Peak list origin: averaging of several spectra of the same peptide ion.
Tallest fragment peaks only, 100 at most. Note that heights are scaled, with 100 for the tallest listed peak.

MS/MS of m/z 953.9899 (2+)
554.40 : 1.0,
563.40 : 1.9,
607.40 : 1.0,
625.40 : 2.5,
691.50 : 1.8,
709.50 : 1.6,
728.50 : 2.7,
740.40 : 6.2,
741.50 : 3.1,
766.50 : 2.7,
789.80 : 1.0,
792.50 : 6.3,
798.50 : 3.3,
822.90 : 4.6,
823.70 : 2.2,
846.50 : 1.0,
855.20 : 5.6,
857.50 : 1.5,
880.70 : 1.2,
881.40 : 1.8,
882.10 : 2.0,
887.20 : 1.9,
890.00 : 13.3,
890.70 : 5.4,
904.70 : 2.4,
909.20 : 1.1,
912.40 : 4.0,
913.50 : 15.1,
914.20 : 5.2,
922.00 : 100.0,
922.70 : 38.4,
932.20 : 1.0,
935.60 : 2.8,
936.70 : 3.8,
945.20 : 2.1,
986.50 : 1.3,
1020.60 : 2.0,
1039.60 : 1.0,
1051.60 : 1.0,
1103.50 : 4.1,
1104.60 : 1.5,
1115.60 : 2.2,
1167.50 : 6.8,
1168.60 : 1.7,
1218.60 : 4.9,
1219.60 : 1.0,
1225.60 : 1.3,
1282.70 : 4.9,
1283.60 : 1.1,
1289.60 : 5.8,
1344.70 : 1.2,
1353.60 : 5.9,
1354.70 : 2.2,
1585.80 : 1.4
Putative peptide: VVLNKADM[+15.9949]VETQQLM[+15.9949]R - high, 99%
PTMs: oxidation on M8 and oxidation on M15
Elemental formula: C79H139N23O27S2
Monoisotopic mass: 1905.9652 Da
Protein: EH domain-containing protein 2 (Ehd2, Q4V8H8)
Residues the ladder does not order: V1-L3, N4-K5, T11-Q12, Q13-L14, M15-R16
Marked peaks: 1167.50 (y_9), 792.50 (y_6), 740.40 (b_7), 1353.60 (y_11), 1282.70 (y_10), 798.50 (y_13++), 625.40 (b_6), 1354.70 (y_11 iso1), 1115.60 (b_10), 945.20 (precursor-H2O++), 1020.60 (y_8), 1168.60 (y_9 iso1), 1585.80 (b_14), 986.50 (b_9), 1344.70 (b_12), 1283.60 (y_10 iso1)

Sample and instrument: In terms of species, the sample is from Rattus norvegicus. Fragmented using CID. The fragment scans are low resolution (about ±0.5 m/z).